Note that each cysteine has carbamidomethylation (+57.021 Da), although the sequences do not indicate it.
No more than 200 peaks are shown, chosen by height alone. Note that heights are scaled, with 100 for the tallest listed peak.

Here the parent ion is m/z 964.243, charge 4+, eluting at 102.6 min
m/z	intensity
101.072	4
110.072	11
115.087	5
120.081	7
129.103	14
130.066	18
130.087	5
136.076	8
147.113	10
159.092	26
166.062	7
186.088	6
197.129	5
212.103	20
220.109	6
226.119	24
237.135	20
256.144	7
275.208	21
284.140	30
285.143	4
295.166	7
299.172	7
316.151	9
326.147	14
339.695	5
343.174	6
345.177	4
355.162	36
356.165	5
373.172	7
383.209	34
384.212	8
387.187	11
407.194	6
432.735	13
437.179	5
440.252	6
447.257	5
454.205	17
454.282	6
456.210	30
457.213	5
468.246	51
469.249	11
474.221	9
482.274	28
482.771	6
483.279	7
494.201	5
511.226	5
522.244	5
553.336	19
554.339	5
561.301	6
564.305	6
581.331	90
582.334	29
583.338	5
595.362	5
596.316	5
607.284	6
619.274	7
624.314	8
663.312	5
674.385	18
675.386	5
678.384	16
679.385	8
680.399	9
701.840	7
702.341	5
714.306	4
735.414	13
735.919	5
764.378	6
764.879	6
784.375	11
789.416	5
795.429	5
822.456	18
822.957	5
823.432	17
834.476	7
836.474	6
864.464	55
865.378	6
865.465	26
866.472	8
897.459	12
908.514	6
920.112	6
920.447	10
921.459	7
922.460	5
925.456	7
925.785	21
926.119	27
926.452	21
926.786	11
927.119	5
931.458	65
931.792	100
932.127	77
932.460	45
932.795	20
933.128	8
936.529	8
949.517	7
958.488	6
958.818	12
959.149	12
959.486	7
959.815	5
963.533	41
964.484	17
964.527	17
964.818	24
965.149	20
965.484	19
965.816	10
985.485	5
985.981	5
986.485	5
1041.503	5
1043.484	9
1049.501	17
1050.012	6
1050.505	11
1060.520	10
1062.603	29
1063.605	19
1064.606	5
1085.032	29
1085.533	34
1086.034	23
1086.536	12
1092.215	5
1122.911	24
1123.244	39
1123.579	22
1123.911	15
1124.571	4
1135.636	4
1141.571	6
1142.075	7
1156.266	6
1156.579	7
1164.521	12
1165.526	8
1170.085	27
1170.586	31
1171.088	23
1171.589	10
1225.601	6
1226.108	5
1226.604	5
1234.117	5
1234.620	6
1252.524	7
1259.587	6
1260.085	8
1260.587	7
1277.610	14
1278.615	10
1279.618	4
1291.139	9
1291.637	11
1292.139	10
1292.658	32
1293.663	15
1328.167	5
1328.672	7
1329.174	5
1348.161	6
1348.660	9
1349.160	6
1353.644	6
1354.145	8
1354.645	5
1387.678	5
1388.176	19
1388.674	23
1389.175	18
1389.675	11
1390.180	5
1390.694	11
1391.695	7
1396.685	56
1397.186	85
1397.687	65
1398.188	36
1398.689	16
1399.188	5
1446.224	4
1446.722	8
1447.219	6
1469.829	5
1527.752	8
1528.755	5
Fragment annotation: y1 147.113; y2 275.208; y4 447.257; y5 561.301; y6 674.385; y7 789.416; y9 1049.501; y10 1164.521; y11 1277.610; y13 1527.752; y13^2 764.378; y17^2 985.485; y19^2 1085.032; y20^2 1141.571; y21^2 1170.085; y22^2 1234.117; y23^2 1291.139; y24^2 1348.161; y25^2 1396.685; y25^3 931.458; y26^2 1446.224; b2 226.119; b3 355.162; b4 468.246; b5 581.331; b6 678.384; b7 864.464; b9 1062.603; y1-H2O 129.103; y1-NH3 130.087; y11-H2O 1259.587; y22-NH3^2 1225.601; y25-H2O^2 1387.678; y25-NH3^2 1388.176; b5-NH3 564.305; a4 440.252; a5 553.336; a7 836.474; internal QG 186.088; internal VP 197.129; internal PN 212.103; internal PW-CO 256.144; internal PW 284.140; internal QGI 299.172; internal PNN 326.147; internal PWV 383.209; internal PNNQ 454.205; internal PWVV 482.274; internal PNNQG 511.226; internal PNNQGI 624.314; immonium Q 101.072; immonium H 110.072; immonium W 159.092; internal PW iso1 285.143; b3 iso1 356.165; internal PWV iso1 384.212; b4 iso1 469.249; internal PWVV iso1 483.279; a5 iso1 554.339; b5 iso1 582.334; b5 iso2 583.338; y6 iso1 675.386; b6 iso1 679.385; y13^2 iso1 764.879; b7 iso1 865.465; b7 iso2 866.472; y25^3 iso1 931.792; y25^3 iso2 932.127; y25^3 iso3 932.460; y17^2 iso1 985.981; y17^2 iso2 986.485; y9 iso1 1050.505; b9 iso1 1063.605; b9 iso2 1064.606; y19^2 iso1 1085.533; y19^2 iso2 1086.034; y19^2 iso3 1086.536; y20^2 iso1 1142.075; y10 iso1 1165.526; y21^2 iso1 1170.586; y21^2 iso2 1171.088; y21^2 iso3 1171.589; y22-NH3^2 iso1 1226.108; y22-NH3^2 iso2 1226.604; y22^2 iso1 1234.620; y11-H2O iso1 1260.587; y11 iso1 1278.615; y11 iso2 1279.618; y23^2 iso1 1291.637; y23^2 iso2 1292.139; y24^2 iso1 1348.660; y24^2 iso2 1349.160; y25-NH3^2 iso1 1388.674; y25-NH3^2 iso2 1389.175; y25-NH3^2 iso3 1389.675; y25^2 iso1 1397.186; y25^2 iso2 1397.687; y25^2 iso3 1398.188; y26^2 iso1 1446.722; y26^2 iso2 1447.219; y13 iso1 1528.755
Proposed sequence: PQELLPWVVPNNQGIAQEEALHLIDEMDLNGDKK
How sure: firm
Elemental formula: C170H269N45O55S
Share of listed intensity explained: 64%
Backbone bonds with an ion: 25 of 33
Source protein: Reticulocalbin-2 (RCN2, Q14257)
Species: Homo sapiens
Observed mass: 3852.943 Da

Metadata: Taxon: Homo sapiens. Conditions of this sample: material: bladder tissue; method: LC-MS/MS, Q Exactive HF. Precursor fragmentation: HCD.